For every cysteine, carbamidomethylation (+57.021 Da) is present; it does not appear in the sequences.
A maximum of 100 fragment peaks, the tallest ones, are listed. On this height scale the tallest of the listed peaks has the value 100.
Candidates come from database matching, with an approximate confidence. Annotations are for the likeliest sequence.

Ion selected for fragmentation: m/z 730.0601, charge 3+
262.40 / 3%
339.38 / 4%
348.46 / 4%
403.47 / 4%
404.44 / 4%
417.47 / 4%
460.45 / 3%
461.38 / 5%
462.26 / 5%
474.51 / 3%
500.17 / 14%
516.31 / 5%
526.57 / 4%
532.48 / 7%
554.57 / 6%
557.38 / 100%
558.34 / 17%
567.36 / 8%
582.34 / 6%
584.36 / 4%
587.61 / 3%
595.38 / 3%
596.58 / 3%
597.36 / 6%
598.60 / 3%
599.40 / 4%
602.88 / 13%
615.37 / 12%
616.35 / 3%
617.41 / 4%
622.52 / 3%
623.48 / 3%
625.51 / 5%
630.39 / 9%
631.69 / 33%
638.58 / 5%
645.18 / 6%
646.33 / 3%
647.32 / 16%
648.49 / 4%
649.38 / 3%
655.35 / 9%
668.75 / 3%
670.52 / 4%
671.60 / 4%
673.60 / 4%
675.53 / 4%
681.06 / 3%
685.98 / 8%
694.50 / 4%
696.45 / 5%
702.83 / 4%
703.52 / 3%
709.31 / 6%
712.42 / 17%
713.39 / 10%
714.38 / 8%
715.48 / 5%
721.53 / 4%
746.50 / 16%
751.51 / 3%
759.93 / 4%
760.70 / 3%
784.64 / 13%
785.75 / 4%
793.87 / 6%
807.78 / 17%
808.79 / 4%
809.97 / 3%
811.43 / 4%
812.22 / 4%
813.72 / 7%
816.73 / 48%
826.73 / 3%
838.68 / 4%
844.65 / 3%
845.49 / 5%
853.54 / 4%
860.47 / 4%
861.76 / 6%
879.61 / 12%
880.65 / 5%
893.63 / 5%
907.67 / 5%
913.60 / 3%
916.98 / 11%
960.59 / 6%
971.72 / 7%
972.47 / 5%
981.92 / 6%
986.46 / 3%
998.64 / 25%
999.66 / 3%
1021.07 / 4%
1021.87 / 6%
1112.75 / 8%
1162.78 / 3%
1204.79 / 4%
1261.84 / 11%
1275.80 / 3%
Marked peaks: 460.45 (y(4)), 557.38 (y(5)), 558.34 (y(5) isotope), 567.36 (b(5)), 647.32 (b(6)-NH3 or y(12)-NH3 2+), 655.35 (y(12) 2+), 670.52 (y(6)), 685.98 (y(20)-H2O 3+), 721.53 (b(7)), 784.64 (y(7)), 785.75 (y(7) isotope), 807.78 (b(16)-H2O 2+), 816.73 (b(16) 2+), 879.61 (b(9)), 880.65 (b(9) isotope), 913.60 (y(8)), 916.98 (y(18) 2+), 1162.78 (b(12)), 1275.80 (b(13))
Call: DIKPIPGGTPADLENLPGRVE (firm, 99%)
Chemical formula: C96H158N26O32
Calculated mass: 2187.1535 Da
Error: +2.2 ppm
Matched intensity: 38%
Bonds covered: 10 of 20
Measured neutral mass: 2187.158 Da
Cleavage: one end was not made by the enzyme

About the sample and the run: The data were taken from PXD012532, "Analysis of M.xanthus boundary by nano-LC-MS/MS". The sample was taken from Myxococcus xanthus DK 1622. Proteomics of Myxococcus xanthus colony boundaries formed between wild-type DK1622 and the incompatible immunity mutant ΔMXAN_0049 on agar plates. Cells from the boundary zone are compared with cells from non-boundary interaction zones (DK1622 against DK1622 and ΔMXAN_0049 against ΔMXAN_0049), with three biological replicates each. Conditions of this sample: strain: DK1622; material: colony cells from interaction zone; medium: CTT agar (1.5%); pairing: wild type with wild type (non-boundary); genotype: wild type. The digesting enzyme was trypsin. For these measurements the instrument was LTQ Orbitrap Velos and fragmentation was done by CID. Expect fragment mass errors of up to 0.5 m/z.